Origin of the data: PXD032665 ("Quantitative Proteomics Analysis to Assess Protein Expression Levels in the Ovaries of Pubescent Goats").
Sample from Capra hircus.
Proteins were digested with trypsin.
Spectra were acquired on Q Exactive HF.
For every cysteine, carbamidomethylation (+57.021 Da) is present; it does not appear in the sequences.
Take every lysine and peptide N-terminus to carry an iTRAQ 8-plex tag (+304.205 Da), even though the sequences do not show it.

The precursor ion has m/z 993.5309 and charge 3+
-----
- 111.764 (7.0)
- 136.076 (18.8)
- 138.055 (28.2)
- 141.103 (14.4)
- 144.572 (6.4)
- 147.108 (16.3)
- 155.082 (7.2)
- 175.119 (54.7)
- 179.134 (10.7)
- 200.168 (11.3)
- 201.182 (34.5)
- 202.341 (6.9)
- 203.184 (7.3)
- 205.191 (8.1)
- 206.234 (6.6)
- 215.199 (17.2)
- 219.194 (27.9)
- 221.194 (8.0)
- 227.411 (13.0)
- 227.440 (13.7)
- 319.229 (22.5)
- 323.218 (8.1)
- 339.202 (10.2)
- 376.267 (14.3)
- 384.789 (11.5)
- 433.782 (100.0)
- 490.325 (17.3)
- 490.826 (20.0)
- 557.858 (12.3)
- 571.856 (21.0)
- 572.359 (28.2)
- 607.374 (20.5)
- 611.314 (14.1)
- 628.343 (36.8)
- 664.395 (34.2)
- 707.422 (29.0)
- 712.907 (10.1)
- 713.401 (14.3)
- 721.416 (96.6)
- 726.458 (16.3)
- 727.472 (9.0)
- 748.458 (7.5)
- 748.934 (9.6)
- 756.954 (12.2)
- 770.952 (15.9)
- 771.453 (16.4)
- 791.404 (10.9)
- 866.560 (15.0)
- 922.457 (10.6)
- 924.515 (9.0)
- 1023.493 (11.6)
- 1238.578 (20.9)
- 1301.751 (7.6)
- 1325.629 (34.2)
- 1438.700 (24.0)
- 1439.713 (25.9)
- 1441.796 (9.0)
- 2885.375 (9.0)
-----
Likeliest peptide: unidentified
Observed mass: 2977.571 Da